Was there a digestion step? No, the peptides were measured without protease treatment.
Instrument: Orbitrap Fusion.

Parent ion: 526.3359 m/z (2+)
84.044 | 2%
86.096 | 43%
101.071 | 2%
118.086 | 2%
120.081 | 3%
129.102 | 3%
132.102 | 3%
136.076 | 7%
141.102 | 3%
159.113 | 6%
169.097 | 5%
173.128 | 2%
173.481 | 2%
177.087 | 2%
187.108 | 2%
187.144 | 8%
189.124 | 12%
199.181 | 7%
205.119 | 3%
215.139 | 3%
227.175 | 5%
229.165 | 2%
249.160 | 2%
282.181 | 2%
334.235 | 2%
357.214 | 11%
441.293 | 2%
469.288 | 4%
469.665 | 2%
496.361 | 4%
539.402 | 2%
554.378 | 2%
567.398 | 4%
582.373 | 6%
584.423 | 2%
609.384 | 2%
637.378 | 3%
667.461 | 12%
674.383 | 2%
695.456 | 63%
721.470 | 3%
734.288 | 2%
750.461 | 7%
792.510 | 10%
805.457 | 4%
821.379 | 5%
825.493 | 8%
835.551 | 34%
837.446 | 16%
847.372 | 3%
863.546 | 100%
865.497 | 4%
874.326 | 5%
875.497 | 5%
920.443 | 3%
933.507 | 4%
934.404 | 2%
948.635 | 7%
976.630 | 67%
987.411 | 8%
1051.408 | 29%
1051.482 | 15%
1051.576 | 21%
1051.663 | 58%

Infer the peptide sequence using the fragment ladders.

Taking the precursor at m/z 526.3359 with its charge of 2+, we get a neutral mass of 1050.657 Da.

y ions read from the C-terminal end; the starting point is water plus a proton (19.018):
y2 189.124: +170.106 = a gap consistent with A + V, or G + L/I
y4 357.214: +168.090 = a gap consistent with A + P
y ion 825.493: +468.279 = a gap, left open
From: last y ion; to: whole peptide (MH+); difference: 226.17 = possibly L/I + L/I

b series, read from the N-terminus, starting from a proton (1.007):
b2 227.175: +226.168 = possibly L/I + L/I
b4 496.361: +269.186 = a gap consistent with L/I + R
b5 567.398: +71.037 = A
b6 695.456: +128.058 = Q
b7 792.510: +97.054 = P
b8 863.546: +71.036 = A
b9 976.630: +113.084 = L/I
Delta mass, final b ion to full peptide (MH+ minus water): 57.02 = G

So far the sequence reads {226.168}{269.186}AQPALG, with masses in place of the unread parts. Mass does not tell L from I, so L stands for either.

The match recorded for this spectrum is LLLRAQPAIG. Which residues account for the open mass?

- LL: calculated 226.168, observed 226.168
- LR: calculated 269.185, observed 269.186
The peptide's calculated mass is 1050.655 Da.

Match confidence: 0.99
Identified fragments: y2 at 189.12, y4 at 357.21, y8 at 825.49, b2 at 227.18, b4 at 496.36, b5 at 567.40, b6 at 695.46, b7 at 792.51, b8 at 863.55, b9 at 976.63, a2 at 199.18, a5 at 539.40, a6 at 667.46, a8 at 835.55, a9 at 948.64, prec at 1051.66, internal PA-CO at 141.10, internal PA at 169.10, internal PAI at 282.18, internal LRAQ at 469.29, Q-NH3 immonium at 84.04, L/I immonium at 86.10, Q immonium at 101.07